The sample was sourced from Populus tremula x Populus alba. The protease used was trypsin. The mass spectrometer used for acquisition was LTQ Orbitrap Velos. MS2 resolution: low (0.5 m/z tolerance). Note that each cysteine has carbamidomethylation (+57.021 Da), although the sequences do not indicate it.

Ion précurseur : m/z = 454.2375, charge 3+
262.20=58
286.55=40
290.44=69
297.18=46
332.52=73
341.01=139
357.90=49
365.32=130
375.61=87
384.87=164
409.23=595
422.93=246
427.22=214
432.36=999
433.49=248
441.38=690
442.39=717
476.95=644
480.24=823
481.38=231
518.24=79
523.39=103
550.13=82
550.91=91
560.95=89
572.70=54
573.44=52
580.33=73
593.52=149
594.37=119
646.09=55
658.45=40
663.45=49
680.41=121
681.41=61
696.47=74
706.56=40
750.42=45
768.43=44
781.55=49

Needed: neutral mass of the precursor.
Computed: 1359.691 Da. Method: (m/z − 1.00728) × 3.

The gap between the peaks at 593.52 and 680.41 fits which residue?
The residue mass of serine (S) is 87.03, which matches the gap of 86.89.

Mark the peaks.
262.20 → y2 +SR
409.23 → y3 +F
480.24 → y4 +A
593.52 → y5 +L
297.18 → y5^2+
680.41 → y6 +S
781.55 → y7 +T
580.33 → b6
681.41 → b7 +T
768.43 → b8 +S
384.87 → b8^2+
476.95 → b10^2+ +LA
550.13 → b11^2+ +F
750.42 → b8-H2O
341.01 → y6^2+ or b7^2+
481.38 → y4 M+1

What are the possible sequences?
#1 AHSQGVTSLAFSR: 99%

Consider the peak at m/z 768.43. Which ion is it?
m/z 768.43 corresponds to b8, i.e. the first 8 residues (AHSQGVTS), charge 1+.

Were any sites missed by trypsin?
No.

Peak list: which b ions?
b6, b7, b8, b10 and b11.

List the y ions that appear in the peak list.
y2, y3, y4, y5, y6 and y7.